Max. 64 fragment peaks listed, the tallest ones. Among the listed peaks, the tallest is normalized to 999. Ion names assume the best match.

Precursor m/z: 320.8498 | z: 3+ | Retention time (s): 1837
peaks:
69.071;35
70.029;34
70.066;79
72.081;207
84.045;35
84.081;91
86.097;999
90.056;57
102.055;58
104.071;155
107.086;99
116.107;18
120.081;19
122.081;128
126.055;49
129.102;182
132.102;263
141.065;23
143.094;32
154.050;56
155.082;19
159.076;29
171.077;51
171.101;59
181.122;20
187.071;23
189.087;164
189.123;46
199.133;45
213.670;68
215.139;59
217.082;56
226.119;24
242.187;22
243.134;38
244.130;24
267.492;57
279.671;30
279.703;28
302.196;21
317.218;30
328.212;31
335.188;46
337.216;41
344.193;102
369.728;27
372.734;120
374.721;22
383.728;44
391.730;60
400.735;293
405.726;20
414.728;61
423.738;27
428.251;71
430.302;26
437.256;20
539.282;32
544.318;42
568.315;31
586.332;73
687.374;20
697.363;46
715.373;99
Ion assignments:
86.097,L/I immonium
72.081,V immonium
189.087,a2
372.734,y7²⁺
84.081,K-NH3 immonium
428.251,y8-H2O²⁺
102.055,E immonium
90.056,y1
217.082,b2
189.123,y2
337.216,y6²⁺
84.045,E-H2O immonium
328.212,y6-H2O²⁺
317.218,y3
279.703,y5²⁺
430.302,y4
437.256,y8²⁺
Peptide candidates: {"SEADKIKVA": 0.98}
Elemental formula: C41H73N11O15
Precursor mass error: -1.2 ppm
Bond coverage: 8 of 8
Taxon: Homo sapiens
Neutral mass: 959.528 Da

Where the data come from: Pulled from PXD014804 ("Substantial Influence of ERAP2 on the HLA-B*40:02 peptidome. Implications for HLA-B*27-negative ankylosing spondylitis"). The sample was sourced from Homo sapiens. The sample: strain: HMy2.C1R transfected with HLA-B*40:02; material: B lymphoblastoid cells; extract: HLA class I-bound peptides (W6/32 immunoaffinity, acid elution). Protease treatment was omitted before the peptides were measured. The mass spectrometer used was Q Exactive, with HCD as the fragmentation method.